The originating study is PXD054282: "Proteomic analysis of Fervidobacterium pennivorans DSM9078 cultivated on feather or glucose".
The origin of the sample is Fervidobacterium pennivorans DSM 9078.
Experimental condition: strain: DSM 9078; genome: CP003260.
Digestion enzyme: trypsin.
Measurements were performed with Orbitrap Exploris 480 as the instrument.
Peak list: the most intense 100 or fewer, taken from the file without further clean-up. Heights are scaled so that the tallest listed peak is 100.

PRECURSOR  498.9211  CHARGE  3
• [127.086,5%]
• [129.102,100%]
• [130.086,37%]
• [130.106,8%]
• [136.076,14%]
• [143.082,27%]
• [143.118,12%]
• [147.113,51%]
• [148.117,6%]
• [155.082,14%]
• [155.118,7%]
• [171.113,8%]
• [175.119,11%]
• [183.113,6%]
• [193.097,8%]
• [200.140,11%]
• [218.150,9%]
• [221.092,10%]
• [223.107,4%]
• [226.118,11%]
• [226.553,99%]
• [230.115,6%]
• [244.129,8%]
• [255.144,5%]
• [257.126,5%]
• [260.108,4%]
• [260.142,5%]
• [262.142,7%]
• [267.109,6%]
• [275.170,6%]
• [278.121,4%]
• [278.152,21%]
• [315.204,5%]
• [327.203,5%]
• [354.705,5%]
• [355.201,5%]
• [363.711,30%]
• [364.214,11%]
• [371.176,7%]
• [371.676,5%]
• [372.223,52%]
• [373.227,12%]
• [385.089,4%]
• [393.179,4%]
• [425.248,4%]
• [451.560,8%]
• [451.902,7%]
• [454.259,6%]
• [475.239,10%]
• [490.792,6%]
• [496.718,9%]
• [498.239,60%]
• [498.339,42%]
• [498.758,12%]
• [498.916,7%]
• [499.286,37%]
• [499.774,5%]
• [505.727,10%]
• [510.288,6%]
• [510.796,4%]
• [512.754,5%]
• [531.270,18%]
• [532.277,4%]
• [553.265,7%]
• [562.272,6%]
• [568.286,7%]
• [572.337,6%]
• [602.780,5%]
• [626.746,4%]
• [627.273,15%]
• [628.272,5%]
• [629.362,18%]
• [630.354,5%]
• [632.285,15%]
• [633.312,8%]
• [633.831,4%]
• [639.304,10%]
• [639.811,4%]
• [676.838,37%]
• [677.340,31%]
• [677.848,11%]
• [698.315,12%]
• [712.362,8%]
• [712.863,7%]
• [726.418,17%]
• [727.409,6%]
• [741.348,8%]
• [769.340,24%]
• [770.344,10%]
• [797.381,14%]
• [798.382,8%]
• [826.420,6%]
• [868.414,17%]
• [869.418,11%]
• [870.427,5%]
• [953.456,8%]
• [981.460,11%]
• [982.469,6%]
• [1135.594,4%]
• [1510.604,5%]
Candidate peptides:
#1 AASMDRHPGSLPGAK 99%
Mods: none
Chemical formula: C62H103N21O20S
Theoretical neutral mass: 1493.7409 Da
Intensity explained: 50%
Bonds covered: 13 of 14
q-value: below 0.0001
Taxon: Fervidobacterium pennivorans
Matched peaks: 147.113 [y1], 218.150 [y2], 275.170 [y3], 372.223 [y4], 572.337 [y6], 629.362 [y7], 726.418 [y8], 363.711 [y8^2+], 510.288 [y10^2+], 633.312 [y12^2+], 676.838 [y13^2+], 451.560 [y13^3+], 712.362 [y14^2+], 475.239 [y14^3+], 143.082 [b2], 230.115 [b3], 632.285 [b6], 769.340 [b7], 505.727 [b10^2+], 562.272 [b11^2+], 639.304 [b13^2+], 129.102 [y1-H2O], 130.086 [y1-NH3], 200.140 [y2-H2O], 355.201 [y4-NH3], 354.705 [y8-H2O^2+], 496.718 [b10-H2O^2+], 553.265 [b11-H2O^2+], 741.348 [a7], 226.118 [int(PGA)], 130.106 [y1-H2O 13C], 148.117 [y1 13C], 364.214 [y8^2+ 13C], 373.227 [y4 13C], 639.811 [b13^2+ 13C], 677.340 [y13^2+ 13C], 677.848 [y13^2+ 13C2], 712.863 [y14^2+ 13C], 770.344 [b7 13C]